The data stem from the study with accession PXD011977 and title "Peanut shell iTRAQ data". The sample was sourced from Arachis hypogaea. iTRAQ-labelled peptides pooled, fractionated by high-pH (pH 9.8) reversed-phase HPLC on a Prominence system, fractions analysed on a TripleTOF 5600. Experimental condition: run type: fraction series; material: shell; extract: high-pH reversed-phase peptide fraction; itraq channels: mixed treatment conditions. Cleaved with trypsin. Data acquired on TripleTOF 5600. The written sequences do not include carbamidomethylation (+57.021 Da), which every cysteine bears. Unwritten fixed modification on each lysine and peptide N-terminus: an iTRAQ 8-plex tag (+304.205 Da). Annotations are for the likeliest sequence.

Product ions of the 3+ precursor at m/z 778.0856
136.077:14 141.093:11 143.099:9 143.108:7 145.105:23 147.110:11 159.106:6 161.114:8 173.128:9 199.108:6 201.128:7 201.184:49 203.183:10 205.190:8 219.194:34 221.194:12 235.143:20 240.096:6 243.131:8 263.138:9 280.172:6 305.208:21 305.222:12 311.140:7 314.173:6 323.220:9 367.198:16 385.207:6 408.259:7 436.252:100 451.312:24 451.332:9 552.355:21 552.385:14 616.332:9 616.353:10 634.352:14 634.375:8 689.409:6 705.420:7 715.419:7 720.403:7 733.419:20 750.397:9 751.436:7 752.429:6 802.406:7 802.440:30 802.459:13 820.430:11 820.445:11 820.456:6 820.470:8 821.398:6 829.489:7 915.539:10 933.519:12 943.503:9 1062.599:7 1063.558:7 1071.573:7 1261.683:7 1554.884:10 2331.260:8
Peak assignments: y1 +K = 451.312 | y2 +T = 552.355 | y3 +Y = 715.419 | y4 +N = 829.489 | y5 +N = 943.503 | y6 +Q = 1071.573 | b1 +M = 436.252 | b3 +PT = 634.352 | b4 +V = 733.419 | b5 +S = 820.456 | b7 +IE = 1062.599 | b9 +QA = 1261.683 | b3-H2O = 616.353 | b5-H2O = 802.440 | b6-H2O = 915.539 | a1 = 408.259 | int(PTVS) = 385.207 | Y immonium = 136.077
Potential peptides:
1. MPTVSIEQAQNNYTK: 99%
Molecular formula: C87[13C]14H166N26[15N]2O32S
Error: -0.2 ppm
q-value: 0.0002
Observed mass: 2331.235 Da